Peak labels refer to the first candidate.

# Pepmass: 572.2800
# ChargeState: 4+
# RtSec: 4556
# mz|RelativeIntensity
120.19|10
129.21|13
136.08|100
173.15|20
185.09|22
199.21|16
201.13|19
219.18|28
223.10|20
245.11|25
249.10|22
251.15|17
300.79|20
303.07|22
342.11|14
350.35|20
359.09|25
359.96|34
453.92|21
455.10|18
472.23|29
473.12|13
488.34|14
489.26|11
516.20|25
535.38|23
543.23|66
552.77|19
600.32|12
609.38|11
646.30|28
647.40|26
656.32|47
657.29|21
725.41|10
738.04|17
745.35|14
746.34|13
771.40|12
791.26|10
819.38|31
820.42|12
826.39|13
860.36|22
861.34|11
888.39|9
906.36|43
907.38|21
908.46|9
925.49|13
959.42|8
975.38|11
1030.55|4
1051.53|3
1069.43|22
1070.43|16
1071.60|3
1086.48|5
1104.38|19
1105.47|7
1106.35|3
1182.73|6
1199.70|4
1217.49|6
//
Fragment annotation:
  472.23 y4
  543.23 y5
  656.32 y6
  819.38 y7
  906.36 y8
  453.92 y8(2+)
  1069.43 y9
  535.38 y9(2+)
  1182.73 y10
  771.40 y13(2+)
  303.07 b2
  646.30 b5
  745.35 b6
  860.36 b7
  975.38 b8
  488.34 b8(2+)
  1104.38 b9
  552.77 b9(2+)
  1217.49 b10
  609.38 b10(2+)
  888.39 y8-H2O
  1051.53 y9-H2O
  1086.48 b9-H2O
  600.32 b10-H2O(2+)
  725.41 b12-H2O(2+)
  136.08 imm. Y
  657.29 y6+i
  820.42 y7+i
  861.34 b7+i
  907.38 y8+i
  1105.47 b9+i
Putative peptide: (+43.01)-MKTIEVDDELYSYIASHTK - 35%; alternatively MK(+43.01)TIEVDDELYSYIASHTK - 10%; alternatively none of these - 55%
The site of the modification is ambiguous.

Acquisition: Digest: trypsin. MS/MS on Orbitrap Fusion, fragmentation by HCD. Low-resolution MS/MS; allow 0.5 m/z on fragment masses.